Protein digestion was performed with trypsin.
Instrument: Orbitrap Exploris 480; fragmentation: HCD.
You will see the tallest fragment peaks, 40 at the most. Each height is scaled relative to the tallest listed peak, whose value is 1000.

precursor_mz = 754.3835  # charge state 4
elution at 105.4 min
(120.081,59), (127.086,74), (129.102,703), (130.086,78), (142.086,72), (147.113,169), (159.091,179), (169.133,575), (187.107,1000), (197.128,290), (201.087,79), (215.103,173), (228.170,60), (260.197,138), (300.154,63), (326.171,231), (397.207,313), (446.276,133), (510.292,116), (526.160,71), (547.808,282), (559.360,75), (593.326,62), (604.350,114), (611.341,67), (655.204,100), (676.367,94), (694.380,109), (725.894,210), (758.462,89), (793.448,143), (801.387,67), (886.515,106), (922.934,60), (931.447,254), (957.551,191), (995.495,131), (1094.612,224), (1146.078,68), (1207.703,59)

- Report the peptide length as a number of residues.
  The peptide is 26 residues long.

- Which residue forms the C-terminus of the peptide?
  Lysine (K)

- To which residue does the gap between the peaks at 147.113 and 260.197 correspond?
  Measured gap 113.084 versus residue mass 113.084: a match to leucine or isoleucine (L/I).

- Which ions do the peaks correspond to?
  147.113 y1+ +K; 260.197 y2+ +L; 446.276 y3+ +W; 559.360 y4+ +L; 758.462 y6+ +AQ; 886.515 y7+ +Q; 957.551 y8+ +A; 1094.612 y9+ +H; 547.808 y9++; 1207.703 y10+ +I; 604.350 y10++; 725.894 y12++ +NE; 801.387 y13++ +C[Trioxidation]; 931.447 y15++ +PY; 995.495 y16++ +K; 1146.078 y19++ +TTV; 215.103 b2+ +DV; 129.102 y1-H2O+; 130.086 y1-NH3+; 922.934 y15-NH3++; 187.107 a2+; 169.133 VP-CO internal; 197.128 VP internal; 201.087 EA internal; 228.170 VK internal; 300.154 VEA internal; 326.171 PVE internal; 397.207 PVEA internal; 510.292 PVEAL internal; 526.160 PYC[Trioxidation]N internal; 611.341 PVEALT internal; 655.204 PYC[Trioxidation]NE internal; 159.091 immonium W

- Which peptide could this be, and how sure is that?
  DVPVEALTTVKPYC[Trioxidation]NEIHAQAQLWLK (0.90)

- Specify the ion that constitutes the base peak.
  m/z 187.107 is due to a2+, that is, the first 2 residues (DV), charge 1+, minus CO.